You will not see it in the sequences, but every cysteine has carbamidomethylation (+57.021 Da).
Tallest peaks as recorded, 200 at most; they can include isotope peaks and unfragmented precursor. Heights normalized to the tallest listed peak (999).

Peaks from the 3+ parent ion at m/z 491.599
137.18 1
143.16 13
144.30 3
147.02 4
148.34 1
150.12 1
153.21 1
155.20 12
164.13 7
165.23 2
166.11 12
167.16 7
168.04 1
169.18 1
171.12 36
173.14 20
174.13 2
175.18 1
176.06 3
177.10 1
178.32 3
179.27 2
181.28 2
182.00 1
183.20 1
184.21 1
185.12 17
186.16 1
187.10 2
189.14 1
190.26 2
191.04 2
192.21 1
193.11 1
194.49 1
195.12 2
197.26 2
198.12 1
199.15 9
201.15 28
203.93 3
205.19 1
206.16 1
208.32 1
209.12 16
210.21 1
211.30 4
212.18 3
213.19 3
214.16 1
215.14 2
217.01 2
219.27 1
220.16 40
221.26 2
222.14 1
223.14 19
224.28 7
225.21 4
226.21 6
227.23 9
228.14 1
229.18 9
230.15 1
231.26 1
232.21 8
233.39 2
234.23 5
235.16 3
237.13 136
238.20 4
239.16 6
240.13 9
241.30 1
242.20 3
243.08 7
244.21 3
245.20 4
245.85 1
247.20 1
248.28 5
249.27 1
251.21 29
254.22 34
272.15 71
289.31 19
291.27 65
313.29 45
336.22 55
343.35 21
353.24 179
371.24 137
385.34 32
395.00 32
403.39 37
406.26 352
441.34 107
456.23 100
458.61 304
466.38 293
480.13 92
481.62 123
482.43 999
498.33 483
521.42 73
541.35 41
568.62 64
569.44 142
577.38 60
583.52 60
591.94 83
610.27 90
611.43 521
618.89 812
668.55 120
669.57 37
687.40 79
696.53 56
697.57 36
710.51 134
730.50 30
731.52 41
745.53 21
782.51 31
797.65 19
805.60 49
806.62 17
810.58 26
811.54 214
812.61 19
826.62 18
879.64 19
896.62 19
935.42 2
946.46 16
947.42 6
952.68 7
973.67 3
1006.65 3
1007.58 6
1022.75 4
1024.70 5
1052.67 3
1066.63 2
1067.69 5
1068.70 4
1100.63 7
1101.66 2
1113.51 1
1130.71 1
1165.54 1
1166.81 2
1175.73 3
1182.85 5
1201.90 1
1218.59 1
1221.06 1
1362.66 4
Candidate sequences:
- VHVLQNNFDDK[+8.0142]K[+8.0142] [99%]
Molecular formula: C52[13C]12H101N15[15N]4O20; Theoretical neutral mass: 1471.7754 Da; Intensity explained: 35%; Source protein: Uncharacterized protein (NWMN_1497, A0A0H3K8F9); Protein positions: 48-59; Taxon: Staphylococcus aureus; Observed mass: 1471.775 Da
Fragment matches: y2 (291.27) | y3 (406.26) | y4 (521.42) | y5 (668.55) | y6 (782.51) | y9^2 (569.44) | y10^2 (618.89) | y11^2 (687.40) | y11^3 (458.61) | b2 (237.13) | b3 (336.22) | b5 (577.38) | b7 (805.60) | b7^2 (403.39) | b10^2 (591.94) | y10-NH3^2 or y10-H2O^2 (610.27) | y5+i (669.57) | b7+i (806.62)

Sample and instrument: Species sampled: Staphylococcus aureus subsp. aureus str. Newman. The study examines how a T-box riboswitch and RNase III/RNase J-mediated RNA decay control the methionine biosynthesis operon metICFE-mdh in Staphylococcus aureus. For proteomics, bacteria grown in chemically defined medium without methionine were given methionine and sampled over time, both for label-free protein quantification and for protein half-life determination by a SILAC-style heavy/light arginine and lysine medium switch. Experimental condition: strain: Newman; material: cells; medium: chemically defined medium without methionine; treatment: methionine addition after methionine deprivation; dose: 10 mM methionine. For digestion, trypsin was used. Low-resolution MS/MS; allow 0.5 m/z on fragment masses.